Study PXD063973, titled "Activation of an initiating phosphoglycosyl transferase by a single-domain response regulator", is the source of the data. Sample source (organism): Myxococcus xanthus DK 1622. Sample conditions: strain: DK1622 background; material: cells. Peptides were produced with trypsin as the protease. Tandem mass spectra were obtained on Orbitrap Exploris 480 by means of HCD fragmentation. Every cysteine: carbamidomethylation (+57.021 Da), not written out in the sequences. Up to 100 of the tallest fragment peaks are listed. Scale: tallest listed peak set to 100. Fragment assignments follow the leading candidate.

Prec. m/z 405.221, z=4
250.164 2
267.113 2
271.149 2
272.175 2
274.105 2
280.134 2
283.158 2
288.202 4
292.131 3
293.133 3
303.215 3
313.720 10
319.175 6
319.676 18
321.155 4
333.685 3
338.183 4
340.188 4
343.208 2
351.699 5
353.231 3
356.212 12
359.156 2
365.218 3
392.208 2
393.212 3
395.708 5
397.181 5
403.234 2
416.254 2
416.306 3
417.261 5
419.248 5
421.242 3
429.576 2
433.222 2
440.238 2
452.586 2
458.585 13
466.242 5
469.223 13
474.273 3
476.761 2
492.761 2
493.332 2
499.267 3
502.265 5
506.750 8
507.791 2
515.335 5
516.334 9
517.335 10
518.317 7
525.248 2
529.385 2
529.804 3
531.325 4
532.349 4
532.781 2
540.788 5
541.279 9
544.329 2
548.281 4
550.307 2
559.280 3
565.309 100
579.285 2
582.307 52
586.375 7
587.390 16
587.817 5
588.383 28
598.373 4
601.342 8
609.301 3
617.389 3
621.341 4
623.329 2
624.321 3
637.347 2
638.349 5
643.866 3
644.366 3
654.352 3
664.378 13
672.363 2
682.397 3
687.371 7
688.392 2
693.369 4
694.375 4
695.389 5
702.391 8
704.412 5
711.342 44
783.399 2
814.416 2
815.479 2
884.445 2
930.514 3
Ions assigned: y5 = 544.33, y6 +G = 601.34, y7 +T = 702.39, y7++ = 351.70, y8 +I = 815.48, y9 +D = 930.51, y10++ +K = 529.80, y12++ +LD = 643.87, y12+++ = 429.58, y13++ +S = 687.37, y13+++ = 458.59, y14+++ +M = 502.27, y12++ isotope = 644.37
Leading candidate: LMSLDKDITGGRPSK (fairly high, 90%)
Molecular formula: C68H120N20O23S
Theoretical neutral mass: 1616.8556 Da
Intensity explained: 10%
Bonds covered: 9 of 14
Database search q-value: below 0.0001
From protein: FHA domain protein (MXAN_4648, Q1D3F9)
Residues: 462-476